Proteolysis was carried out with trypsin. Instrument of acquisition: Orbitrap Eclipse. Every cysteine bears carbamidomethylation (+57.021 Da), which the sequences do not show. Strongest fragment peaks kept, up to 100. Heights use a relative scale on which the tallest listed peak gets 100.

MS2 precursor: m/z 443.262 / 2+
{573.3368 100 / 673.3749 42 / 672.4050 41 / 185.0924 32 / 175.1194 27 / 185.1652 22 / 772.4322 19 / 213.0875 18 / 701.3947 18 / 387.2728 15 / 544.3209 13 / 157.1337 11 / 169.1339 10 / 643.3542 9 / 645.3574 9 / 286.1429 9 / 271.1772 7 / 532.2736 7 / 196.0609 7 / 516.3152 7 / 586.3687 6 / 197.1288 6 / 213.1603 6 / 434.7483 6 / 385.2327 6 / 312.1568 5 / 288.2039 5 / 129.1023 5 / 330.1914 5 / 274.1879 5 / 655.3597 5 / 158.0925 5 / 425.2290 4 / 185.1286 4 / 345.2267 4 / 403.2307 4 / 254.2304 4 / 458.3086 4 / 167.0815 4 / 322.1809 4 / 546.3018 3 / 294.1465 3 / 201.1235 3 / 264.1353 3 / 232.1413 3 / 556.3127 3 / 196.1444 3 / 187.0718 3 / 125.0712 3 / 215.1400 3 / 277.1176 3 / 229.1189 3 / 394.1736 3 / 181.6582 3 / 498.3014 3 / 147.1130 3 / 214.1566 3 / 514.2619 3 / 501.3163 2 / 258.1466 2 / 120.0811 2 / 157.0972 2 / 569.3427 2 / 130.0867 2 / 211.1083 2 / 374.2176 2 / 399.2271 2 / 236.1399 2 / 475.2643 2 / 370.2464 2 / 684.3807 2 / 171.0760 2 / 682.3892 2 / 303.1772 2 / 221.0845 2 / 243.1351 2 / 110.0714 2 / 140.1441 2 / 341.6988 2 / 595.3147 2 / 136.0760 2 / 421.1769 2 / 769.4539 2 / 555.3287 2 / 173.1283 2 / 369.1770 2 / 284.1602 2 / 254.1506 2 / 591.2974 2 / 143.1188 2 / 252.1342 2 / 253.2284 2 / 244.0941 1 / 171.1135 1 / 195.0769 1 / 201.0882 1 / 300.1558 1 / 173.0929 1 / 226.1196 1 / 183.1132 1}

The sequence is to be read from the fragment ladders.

The precursor's neutral mass is 884.509 Da, given m/z 443.262 and charge 2+.

We read the y series from the C-terminus, starting from water plus a proton (19.018):
y1 175.1194: +156.1016 = R
y2 288.2039: +113.0845 = L/I
y3 345.2267: +57.0228 = G
y4 458.3086: +113.0819 = L/I
y5 586.3687: +128.0601 = Q
y6 701.3947: +115.0260 = D
y7 772.4322: +71.0375 = A
From the end of the y ladder to the whole peptide (MH+): 113.08 = L/I

Reading the b ions from the N-terminus, with a proton (1.007) as the start:
b2 185.1286: +184.1213 = a gap that could be A + L/I
b3 300.1558: +115.0272 = D

Spectrum assigned to LADQLGLR (calc. 884.508 Da). The steps do not tell L from I, so the letters chosen there are not shown by the ladders.

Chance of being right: 0.99
Annotation:
175.1194,y1
288.2039,y2
345.2267,y3
458.3086,y4
586.3687,y5
701.3947,y6
772.4322,y7
185.1286,b2
300.1558,b3
158.0925,y1-NH3
271.1772,y2-NH3
569.3427,y5-NH3
157.1337,a2
434.7483,parent-NH3^2+
Probable second peptide in the scan: DPVGEVLR [z=2] - b2 213.0875, b3 312.1568, b4 369.1770, y3 387.2728, y4 516.3152, y5 573.3368, y6 672.4050, y7 769.4539